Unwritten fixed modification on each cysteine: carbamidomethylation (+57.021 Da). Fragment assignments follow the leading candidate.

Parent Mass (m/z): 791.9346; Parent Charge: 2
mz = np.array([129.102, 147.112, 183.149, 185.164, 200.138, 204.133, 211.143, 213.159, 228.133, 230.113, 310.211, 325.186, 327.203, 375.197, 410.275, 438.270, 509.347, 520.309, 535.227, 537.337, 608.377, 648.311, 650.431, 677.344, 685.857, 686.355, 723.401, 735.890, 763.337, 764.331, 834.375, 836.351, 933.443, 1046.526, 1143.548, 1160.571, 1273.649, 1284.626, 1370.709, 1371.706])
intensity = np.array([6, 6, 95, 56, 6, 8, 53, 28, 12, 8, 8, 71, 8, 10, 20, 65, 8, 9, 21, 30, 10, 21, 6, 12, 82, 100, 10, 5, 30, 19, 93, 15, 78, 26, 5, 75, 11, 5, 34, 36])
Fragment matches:
129.102	y1-18
147.112	y1
183.149	internal-PI-28
185.164	a2
200.138	internal-IN-28
204.133	y2
211.143	internal-PI
213.159	b2
228.133	internal-IN
310.211	b3
325.186	internal-PIN
327.203	internal-NLV
375.197	y4
438.270	internal-PINL
509.347	a5
520.309	b5-17
535.227	y5
537.337	b5
608.377	internal-PINLVA
648.311	y6
677.344	y13-17^2+
685.857	y13^2+
686.355	y13^2+ M+1
763.337	y7
834.375	y8
933.443	y9
1046.526	y10
1143.548	y11-17
1160.571	y11
1273.649	y12
1370.709	y13
1371.706	y13 M+1
Suggested sequence: LVPINLVADICGNGK - 99%
PTMs: only the fixed ones | Formula: C69H119N19O21S | Mass error: -0.1 ppm | Matched intensity: 93% | Bonds covered: 12 of 14 | Observed mass: 1581.855 Da | Order not fixed by the main ion series: L1-V2, G12-N13

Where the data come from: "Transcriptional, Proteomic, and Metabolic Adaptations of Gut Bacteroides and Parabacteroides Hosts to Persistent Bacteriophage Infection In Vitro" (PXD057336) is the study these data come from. For digestion, trypsin was used. The mass spectrometer used was Orbitrap Exploris 480, with HCD as the fragmentation method.